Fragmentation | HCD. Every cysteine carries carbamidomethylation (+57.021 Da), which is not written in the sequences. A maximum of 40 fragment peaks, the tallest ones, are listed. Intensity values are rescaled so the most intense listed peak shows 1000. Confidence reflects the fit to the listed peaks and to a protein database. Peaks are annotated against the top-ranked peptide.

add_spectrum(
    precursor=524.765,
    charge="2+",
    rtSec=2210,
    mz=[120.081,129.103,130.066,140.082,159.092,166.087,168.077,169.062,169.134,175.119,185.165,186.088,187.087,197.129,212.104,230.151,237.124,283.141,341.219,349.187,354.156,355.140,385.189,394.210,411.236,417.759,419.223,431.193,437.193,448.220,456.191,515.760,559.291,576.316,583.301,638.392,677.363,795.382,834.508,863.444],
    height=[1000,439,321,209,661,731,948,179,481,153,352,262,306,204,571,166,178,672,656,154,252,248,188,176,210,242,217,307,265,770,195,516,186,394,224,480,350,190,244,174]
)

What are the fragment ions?
y1	166.087
y2	237.124
y4	448.220
y5	576.316
y6	677.363
y7	863.444
b2	186.088
y4-NH3	431.193
y5-NH3	559.291
b2-H2O	168.077
b2-NH3	169.062
b3-H2O	354.156
b3-NH3	355.140
b4-NH3	456.191
b5-H2O	583.301
b7-NH3	795.382
precursor-H2O++	515.760
int PN	212.104
int TK	230.151
int PNA	283.141
int KPNA	411.236
imm F	120.081
imm W	159.092

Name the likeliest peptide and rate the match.
1. QGWTKPNAF [99%]

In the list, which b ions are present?
b2.